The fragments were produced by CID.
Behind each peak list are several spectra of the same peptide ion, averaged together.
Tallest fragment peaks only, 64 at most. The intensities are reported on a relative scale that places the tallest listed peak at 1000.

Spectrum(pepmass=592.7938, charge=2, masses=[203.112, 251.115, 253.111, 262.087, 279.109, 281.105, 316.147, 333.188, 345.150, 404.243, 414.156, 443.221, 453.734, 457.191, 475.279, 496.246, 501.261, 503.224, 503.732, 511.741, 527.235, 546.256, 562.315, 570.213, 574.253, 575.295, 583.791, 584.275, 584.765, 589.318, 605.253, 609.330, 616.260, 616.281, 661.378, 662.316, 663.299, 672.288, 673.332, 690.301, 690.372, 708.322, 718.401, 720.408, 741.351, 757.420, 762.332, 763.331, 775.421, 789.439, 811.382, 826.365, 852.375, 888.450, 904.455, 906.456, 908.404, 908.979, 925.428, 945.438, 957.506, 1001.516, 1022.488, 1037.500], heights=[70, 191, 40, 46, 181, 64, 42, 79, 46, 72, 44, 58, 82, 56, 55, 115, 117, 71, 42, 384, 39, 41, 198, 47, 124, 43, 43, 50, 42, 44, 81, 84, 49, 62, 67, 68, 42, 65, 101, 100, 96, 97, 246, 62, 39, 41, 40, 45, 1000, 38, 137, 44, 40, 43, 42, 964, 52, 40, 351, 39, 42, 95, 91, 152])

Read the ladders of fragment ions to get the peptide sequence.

For the precursor at m/z 592.7938 in charge state 2+, the neutral mass is 1183.573 Da.

y ions read from the C-terminal end; the starting point is water plus a proton (19.018):
y 404.243: +385.225 = unidentified residues
y 475.279: +71.036 = A
y 562.315: +87.036 = S
y 661.378: +99.063 = V
y 718.401: +57.023 = G
y 775.421: +57.020 = G
y 906.456: +131.035 = M
y 1037.500: +131.044 = M
The gap from the last y ion to the whole peptide (MH+) is 147.08, which corresponds to F

The b ions, taken from the N-terminus, build up from a proton (1.007):
b2 279.109: +278.102 = a gap consistent with D + Y, or F + M
b 852.375: +573.266 = unidentified residues
The gap from the last b ion to the whole peptide (MH+, less water) is 314.19, which corresponds to unidentified residues

Between the cleavages of b 852.375 and y 404.243, by the precursor mass: 71.03 = A

That gives FMMGGVSAA[314.19]; these steps do not settle the rest.

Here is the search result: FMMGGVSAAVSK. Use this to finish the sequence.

314.19 = VSK (calculated 314.195)
Calculated mass 1183.573 Da; observed 1183.573 Da.

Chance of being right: 99%
Peaks accounted for:
y9: 775.421
y10: 906.456
y8: 718.401
y6: 562.315
a2: 251.115
b2: 279.109
y11: 1037.500
y10^2: 453.734
b6-18: 605.253
y4: 404.243
y7: 661.378
y5: 475.279
prec-17^2: 584.275
internal-MGGV: 345.150
b8-18: 763.331
y10-18: 888.450
prec-18^2: 583.791
y9-18: 757.420
b9: 852.375